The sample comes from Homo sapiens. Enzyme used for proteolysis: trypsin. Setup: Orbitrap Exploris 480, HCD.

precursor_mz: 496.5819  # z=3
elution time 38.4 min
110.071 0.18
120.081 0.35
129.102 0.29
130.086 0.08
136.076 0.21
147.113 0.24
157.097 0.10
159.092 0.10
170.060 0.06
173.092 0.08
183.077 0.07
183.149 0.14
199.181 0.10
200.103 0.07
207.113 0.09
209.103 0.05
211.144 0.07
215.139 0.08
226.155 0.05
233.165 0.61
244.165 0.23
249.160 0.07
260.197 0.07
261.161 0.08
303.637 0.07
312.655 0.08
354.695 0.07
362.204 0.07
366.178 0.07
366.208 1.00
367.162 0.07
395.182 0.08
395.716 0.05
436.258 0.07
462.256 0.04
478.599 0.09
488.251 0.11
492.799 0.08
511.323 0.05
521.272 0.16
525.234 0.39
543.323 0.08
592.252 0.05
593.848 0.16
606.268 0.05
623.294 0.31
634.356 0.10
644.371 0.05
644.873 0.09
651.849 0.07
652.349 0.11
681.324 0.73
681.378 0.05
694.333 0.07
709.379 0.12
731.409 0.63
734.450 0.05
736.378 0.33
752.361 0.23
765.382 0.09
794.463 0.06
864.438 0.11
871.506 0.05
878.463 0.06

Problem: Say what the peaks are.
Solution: y6 (681.324), y4 (525.234), b6 (736.378), b5 (623.294), y1-H2O (129.102), y1 (147.113), y7 (752.361), Imm-H (110.071), b8 (864.438), Imm-W (159.092), y1-NH3 (130.086), b3 (395.182), y3-NH3++ (173.092), y5++ (312.655), y3 (362.204), internal-HLD (366.178)

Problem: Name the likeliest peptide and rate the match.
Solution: WAHLDIAGVM(+31.99)TNK
Match confidence: strong

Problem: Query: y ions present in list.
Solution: y1, y3, y4, y5, y6 and y7.

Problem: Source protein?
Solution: Cytosol aminopeptidase (LAP3, P28838), residues 477 to 489.